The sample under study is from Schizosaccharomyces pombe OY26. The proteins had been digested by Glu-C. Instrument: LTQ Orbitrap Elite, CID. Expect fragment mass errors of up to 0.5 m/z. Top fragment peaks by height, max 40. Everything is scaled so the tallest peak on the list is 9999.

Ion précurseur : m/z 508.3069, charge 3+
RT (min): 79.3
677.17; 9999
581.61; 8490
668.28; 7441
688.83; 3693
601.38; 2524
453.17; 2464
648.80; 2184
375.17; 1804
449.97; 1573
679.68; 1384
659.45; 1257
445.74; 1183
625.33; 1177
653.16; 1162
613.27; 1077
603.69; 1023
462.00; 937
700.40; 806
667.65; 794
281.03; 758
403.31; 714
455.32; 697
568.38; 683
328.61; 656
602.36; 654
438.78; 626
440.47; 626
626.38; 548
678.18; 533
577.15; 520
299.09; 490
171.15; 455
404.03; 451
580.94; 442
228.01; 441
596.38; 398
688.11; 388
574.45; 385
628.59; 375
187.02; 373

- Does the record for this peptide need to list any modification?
  Negative.

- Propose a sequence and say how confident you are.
  GIQRLGPTVIRLAE (prob. 0.99)

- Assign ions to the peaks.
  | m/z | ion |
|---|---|
| 171.15 | b2 |
| 299.09 | b3 |
| 449.97 | y8++ |
| 455.32 | b4 |
| 462.00 | b9++ |
| 568.38 | b5 |
| 596.38 | b11++ |
| 601.38 | y5 |
| 602.36 | y5 M+1 |
| 613.27 | y11++ |
| 625.33 | b6 |
| 626.38 | b6 M+1 |
| 653.16 | b12++ |
| 677.17 | y12++ |
| 679.68 | b13-H2O++ |
| 688.83 | b13++ |
| 700.40 | y6 |

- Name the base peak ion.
  The peak at m/z 677.17 is y12++: the last 12 residues (QRLGPTVIRLAE), charge 2+.

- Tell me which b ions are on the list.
  b2, b3, b4, b5, b6, b9, b11, b12 and b13.